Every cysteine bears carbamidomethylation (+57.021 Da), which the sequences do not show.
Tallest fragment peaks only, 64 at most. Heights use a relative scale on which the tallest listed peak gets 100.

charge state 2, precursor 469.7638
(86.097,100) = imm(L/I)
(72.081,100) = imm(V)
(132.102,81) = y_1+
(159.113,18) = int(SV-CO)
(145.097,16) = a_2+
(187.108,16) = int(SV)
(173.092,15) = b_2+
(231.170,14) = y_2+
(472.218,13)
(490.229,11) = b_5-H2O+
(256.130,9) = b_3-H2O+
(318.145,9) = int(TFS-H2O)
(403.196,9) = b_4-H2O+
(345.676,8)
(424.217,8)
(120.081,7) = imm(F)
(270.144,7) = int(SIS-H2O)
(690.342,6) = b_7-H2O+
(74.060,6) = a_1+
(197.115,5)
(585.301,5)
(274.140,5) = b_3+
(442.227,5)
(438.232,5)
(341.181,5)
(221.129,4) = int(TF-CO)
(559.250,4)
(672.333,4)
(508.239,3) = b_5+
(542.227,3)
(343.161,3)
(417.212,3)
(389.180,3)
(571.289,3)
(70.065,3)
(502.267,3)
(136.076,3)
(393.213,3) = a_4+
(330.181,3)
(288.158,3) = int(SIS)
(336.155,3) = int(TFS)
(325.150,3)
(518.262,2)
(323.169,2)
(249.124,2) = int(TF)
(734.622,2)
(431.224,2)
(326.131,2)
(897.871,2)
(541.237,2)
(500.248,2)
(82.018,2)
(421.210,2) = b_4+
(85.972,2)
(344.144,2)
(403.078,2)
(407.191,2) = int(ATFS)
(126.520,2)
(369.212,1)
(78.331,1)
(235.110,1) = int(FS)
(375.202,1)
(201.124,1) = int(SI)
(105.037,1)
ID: TATFSISVL - 0.99
Modified residues: none
Calculated monoisotopic mass: 937.5120 Da
Error: +1.1 ppm
Backbone bonds with an ion: 6 of 8
Species: Sordaria macrospora
Peptide ends: one end was not made by the enzyme
Stretches of unproven order: T1-A2, I6-S7

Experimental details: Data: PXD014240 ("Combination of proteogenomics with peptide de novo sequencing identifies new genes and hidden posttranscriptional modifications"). Sample organism: Sordaria macrospora. The protein sample was treated with trypsin for digestion.